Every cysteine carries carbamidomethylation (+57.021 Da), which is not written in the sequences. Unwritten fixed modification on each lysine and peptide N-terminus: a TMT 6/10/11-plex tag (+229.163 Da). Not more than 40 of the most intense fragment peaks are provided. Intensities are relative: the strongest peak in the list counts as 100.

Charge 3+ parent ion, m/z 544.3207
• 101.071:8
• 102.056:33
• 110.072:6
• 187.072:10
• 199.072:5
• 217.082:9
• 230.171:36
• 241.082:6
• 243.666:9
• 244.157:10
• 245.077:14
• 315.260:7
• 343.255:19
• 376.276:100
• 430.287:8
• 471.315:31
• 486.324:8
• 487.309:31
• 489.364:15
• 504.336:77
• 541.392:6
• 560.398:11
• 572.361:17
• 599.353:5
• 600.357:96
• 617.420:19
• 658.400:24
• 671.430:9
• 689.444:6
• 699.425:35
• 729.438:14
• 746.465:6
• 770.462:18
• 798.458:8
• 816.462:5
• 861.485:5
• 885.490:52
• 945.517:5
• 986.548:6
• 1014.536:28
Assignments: Imm-Q 101.071, Imm-E 102.056, int AD 187.072, int DE-CO 217.082, whole tag 230.171, y2-NH3++ 244.157, int DE 245.077, a1+ 315.260, b1+ 343.255, y1+ 376.276, b2+ 471.315, y2-H2O+ 486.324, y2-NH3+ 487.309, y2+ 504.336, a3+ 572.361, b3+ 600.357, y3+ 617.420, a4+ 671.430, b4+ 699.425, y4-NH3+ 729.438, y4+ 746.465, b5+ 770.462, y5+ 861.485, b6+ 885.490, b7+ 1014.536
Matches:
* IQEVADELQK (confidence 99%)
Modifications: only the fixed ones | Monoisotopic mass: 1629.9343 Da | Precursor mass error: +3.6 ppm | Backbone bonds with an ion: 9 of 9 | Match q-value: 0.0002 | Protein match: ADP-ribosylation factor 4 (ARF4, P18085) | Order not fixed by the main ion series: none

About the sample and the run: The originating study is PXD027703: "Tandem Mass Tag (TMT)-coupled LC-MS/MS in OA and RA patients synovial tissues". In terms of species, the sample is from Homo sapiens. Experimental condition: run type: fraction series; material: synovial tissue; mixed groups: rheumatoid arthritis pools and osteoarthritis pools; extract: high pH reversed-phase peptide fraction. Proteins were subjected to digestion with trypsin. MS/MS on Q Exactive, fragmentation by HCD.